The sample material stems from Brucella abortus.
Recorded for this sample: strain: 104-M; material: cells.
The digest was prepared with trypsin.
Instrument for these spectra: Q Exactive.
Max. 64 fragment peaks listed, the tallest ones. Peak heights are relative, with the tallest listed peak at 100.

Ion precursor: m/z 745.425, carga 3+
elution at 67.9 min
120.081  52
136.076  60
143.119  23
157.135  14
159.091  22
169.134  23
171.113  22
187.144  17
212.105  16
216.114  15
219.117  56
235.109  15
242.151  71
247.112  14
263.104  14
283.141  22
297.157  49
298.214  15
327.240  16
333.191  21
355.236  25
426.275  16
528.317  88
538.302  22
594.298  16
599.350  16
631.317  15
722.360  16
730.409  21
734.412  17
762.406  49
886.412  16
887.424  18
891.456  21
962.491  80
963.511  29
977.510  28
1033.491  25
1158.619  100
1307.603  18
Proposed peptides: {"GIALLAPAQAGLPVAEYAPNAVK": "90%"}
Formula: C103H168N26O29
Monoisotopic mass: 2233.2471 Da
Intensity explained: 60%
Cleavages seen: 9 of 22
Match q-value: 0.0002
Species: Brucella abortus
Precursor neutral mass: 2233.253 Da
Order not fixed by the main ion series: G1-I2, L5-L12, P13-V14, P19-K23
Explained peaks: 136.08 Imm-Y; 143.12 a2; 171.11 b2; 212.11 internal PN; 235.11 internal YA; 242.15 b3; 283.14 internal APN; 297.16 internal PAQ; 298.21 internal IAL; 327.24 a4; 355.24 b4; 528.32 y5; 538.30 internal PAQAGL; 599.35 y6; 762.41 y7; 891.46 y8; 962.49 y9; 1158.62 y11